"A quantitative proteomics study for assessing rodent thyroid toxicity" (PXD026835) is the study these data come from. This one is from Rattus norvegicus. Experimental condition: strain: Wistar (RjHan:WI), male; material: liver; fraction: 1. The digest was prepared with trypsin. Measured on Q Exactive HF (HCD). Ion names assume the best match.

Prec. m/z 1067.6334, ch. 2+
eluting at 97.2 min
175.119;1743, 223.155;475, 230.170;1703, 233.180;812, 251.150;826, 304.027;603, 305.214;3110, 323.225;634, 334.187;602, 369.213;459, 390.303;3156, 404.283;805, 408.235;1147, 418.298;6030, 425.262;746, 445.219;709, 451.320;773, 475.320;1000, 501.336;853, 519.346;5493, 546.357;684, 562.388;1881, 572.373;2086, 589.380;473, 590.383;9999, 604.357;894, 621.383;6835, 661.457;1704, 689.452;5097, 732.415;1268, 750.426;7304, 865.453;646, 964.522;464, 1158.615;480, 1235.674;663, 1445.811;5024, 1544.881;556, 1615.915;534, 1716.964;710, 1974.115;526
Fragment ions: b(3)+ (590.383), y(6)+ (750.426), y(5)+ (621.383), b(1)+ (418.298), b(2)+ (519.346), b(4)+ (689.452), y(13)+ (1445.811), a(1)+ (390.303), whole tag (305.214), b(3)-H2O+ (572.373), a(3)+ (562.388), y(1)+ (175.119), a(4)+ (661.457), y(6)-H2O+ (732.415), y(3)-NH3+ (408.235), y(5)-NH3+ (604.357), b(2)-H2O+ (501.336), internal HI (251.150), y(3)+ (425.262), y(16)+ (1716.964), y(11)+ (1235.674), y(7)+ (865.453), internal PVH (334.187), y(14)+ (1544.881), y(15)+ (1615.915), internal HI-CO (223.155), y(8)+ (964.522), internal TAVP (369.213)
Leading candidate: [+304.2071]-LTAVPLSALVDEPVHIR
ID confidence: very strong, 99%
Chemical formula: C91[13C]7H165N23[15N]2O27 | Explained intensity: 88% | Cleavages seen: 11 of 16 | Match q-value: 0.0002 | Protein match: Bile acid-CoA:amino acid N-acyltransferase (Baat, Q63276) | Protein positions: 4-20 | Protein's organism: Rattus norvegicus | Stretches of unproven order: P5-L6, S7-L9, P13-V14, H15-I16